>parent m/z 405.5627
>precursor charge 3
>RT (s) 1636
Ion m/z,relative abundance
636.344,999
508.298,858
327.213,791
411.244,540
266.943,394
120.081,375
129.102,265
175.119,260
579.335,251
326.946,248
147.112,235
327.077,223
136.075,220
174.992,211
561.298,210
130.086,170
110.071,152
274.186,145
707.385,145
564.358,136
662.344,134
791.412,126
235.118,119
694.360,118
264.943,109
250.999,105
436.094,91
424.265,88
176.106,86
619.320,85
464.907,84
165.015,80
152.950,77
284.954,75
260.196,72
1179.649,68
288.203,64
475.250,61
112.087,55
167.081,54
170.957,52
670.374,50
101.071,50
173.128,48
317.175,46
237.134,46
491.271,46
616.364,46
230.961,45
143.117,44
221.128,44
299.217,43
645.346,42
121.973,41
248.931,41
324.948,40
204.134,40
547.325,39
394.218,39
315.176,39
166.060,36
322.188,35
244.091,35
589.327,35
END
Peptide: RLGPPDAPHVR
Reliability: 99%
Elemental formula: C53H87N19O14
Error: -1.4 ppm
Intensity explained: 51%
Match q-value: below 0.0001
From protein: Obscurin (Obscn, A2AAJ9)
Position in protein: 148-158
Measured neutral mass: 1213.666 Da
Order taken from the database: R1-G3
Matched peaks:
y1 175.119
y2 274.186
y3 411.244
y4 508.298
y5 579.335
y6 694.360
y7 791.412
b3 327.213
b4 424.265
b6 636.344
b7 707.385
y3-NH3 394.218
y4-NH3 491.271
b6-NH3 619.320
a3 299.217
int(PH) 235.118
int(HV) 237.134
H immonium 110.071
R-NH3 immonium 112.087

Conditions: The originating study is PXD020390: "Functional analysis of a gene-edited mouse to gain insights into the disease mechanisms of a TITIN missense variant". Species of origin: Mus musculus. Heart proteins fractionated into myofilament and cytoplasmic fractions; digestion on S-Trap 96-well plates following the manufacturer's protocol; LC-MS/MS on a Q Exactive. Recorded for this sample: material: heart. The peptides result from digestion with trypsin. Run on Q Exactive.